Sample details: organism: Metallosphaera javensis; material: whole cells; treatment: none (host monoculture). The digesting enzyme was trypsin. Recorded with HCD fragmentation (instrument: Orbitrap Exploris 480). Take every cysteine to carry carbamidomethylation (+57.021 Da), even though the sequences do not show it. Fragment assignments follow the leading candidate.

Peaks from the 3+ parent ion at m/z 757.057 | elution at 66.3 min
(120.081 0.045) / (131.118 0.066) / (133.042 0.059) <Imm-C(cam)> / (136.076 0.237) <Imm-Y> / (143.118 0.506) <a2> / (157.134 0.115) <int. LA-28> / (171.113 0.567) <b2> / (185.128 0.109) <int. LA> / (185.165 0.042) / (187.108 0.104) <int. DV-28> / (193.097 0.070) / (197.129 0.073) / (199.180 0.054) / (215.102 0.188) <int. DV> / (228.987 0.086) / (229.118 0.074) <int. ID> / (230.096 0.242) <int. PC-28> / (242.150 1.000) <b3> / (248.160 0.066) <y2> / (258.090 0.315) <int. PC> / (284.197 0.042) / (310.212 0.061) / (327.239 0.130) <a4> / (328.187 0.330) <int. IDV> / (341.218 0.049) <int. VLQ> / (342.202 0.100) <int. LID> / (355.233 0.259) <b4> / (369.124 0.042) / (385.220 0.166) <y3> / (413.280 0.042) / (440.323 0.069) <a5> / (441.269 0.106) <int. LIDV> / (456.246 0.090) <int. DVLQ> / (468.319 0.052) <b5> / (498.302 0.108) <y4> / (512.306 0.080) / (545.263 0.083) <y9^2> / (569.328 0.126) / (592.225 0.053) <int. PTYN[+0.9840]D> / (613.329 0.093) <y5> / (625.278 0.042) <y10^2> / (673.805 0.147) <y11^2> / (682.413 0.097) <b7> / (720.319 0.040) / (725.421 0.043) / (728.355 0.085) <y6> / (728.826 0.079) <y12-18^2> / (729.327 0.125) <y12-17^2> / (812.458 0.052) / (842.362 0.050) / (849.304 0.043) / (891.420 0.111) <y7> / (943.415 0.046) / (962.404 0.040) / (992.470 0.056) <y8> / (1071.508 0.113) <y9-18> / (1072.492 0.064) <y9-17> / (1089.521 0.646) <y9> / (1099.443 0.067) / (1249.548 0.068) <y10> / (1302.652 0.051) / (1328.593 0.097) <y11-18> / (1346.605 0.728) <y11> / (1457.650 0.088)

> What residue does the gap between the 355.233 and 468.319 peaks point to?
The gap amounts to 113.086; the matching residue is leucine or isoleucine (L/I) at residue mass 113.084.

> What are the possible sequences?
1) GLALIDVLQPCPTYN[+0.9840]DIHTK (secure)

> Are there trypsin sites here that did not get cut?
Missed cleavages: none.

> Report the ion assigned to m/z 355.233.
The signal at m/z 355.233 corresponds to b4, namely the first 4 residues (GLAL), charge 1+.